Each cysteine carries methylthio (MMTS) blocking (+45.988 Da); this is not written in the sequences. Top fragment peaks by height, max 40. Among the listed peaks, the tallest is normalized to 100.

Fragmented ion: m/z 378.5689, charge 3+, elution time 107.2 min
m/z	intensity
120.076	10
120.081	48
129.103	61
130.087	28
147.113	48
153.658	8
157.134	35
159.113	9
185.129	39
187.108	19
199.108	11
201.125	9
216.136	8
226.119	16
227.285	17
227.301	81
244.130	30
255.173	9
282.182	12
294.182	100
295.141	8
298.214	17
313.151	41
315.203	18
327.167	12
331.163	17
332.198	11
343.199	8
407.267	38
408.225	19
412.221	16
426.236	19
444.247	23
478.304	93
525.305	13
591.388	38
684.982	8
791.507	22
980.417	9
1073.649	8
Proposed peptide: VSGVSLLALFK
Estimated confidence: 99%
Other possibilities: -
Modified residues: none
Chemical formula: C54H92N12O14
Precursor mass error: -0.6 ppm
Cleavages seen: 8 of 10
Order taken from the database: V1-S2, S5-L6
Ions assigned:
ion	m/z
y1	147.11
y2	294.18
y3	407.27
y4	478.30
y5	591.39
y7	791.51
b2	187.11
b3	244.13
b4	343.20
y1-H2O	129.10
y1-NH3	130.09
b3-H2O	226.12
b5-H2O	412.22
b6-H2O	525.31
a2	159.11
a3	216.14
a4	315.20
internal-LA-CO	157.13
internal-LA	185.13
internal-SL	201.13
internal-LLA	298.21
internal-SGVS	331.16
internal-ALF	332.20
imm(F)	120.08

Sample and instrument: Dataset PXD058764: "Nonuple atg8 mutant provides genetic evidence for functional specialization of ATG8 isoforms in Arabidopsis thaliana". Sample origin: Arabidopsis thaliana. The sample: strain: Col-0; material: seedlings, 7-day-old; extract: streptavidin pull-down of biotinylated proteins, on-bead trypsin digest. The protein sample was treated with trypsin for digestion. These are HCD spectra acquired on Orbitrap Exploris 480.